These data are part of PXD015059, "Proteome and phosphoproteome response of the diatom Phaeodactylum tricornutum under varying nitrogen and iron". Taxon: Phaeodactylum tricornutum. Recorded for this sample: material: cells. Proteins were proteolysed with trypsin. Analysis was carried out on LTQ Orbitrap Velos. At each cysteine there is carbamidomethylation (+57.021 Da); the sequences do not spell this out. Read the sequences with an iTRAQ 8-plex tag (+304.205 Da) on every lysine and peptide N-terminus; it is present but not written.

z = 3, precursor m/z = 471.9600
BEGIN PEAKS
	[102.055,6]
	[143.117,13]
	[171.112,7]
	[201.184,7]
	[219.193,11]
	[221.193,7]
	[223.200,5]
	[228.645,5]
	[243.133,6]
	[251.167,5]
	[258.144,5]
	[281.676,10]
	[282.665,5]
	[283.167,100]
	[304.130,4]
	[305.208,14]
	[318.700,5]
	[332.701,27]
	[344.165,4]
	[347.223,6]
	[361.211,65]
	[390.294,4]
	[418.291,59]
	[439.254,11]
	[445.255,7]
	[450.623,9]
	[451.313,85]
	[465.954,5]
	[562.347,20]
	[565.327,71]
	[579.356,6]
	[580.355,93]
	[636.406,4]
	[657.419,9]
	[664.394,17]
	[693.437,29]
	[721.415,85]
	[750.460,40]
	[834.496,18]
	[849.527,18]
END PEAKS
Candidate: IM[+15.9949]VGLEK (near certain)
Modifications: oxidation on M2
Elemental formula: C49[13C]14H112N14[15N]2O17S
Neutral mass: 1412.858 Da
Residues whose order the peaks leave open: none
Matched peaks: 580.355 -> y2 | 451.313 -> y1 | 721.415 -> b4 | 565.327 -> b2 | 418.291 -> b1 | 750.460 -> y4 | 693.437 -> y3 | 562.347 -> y2-H2O | 849.527 -> y5 | 834.496 -> b5 | 664.394 -> b3 | 305.208 -> cleaved tag | 143.117 -> GL-CO internal | 281.676 -> y2-H2O++ | 657.419 -> b4-CH4SO | 450.623 -> p-CH4SO+++ | 171.112 -> GL internal | 102.055 -> imm(E) | 347.223 -> y3++ | 243.133 -> LE internal | 465.954 -> p-H2O+++ | 304.130 -> M[+15.9949]VG internal | 390.294 -> a1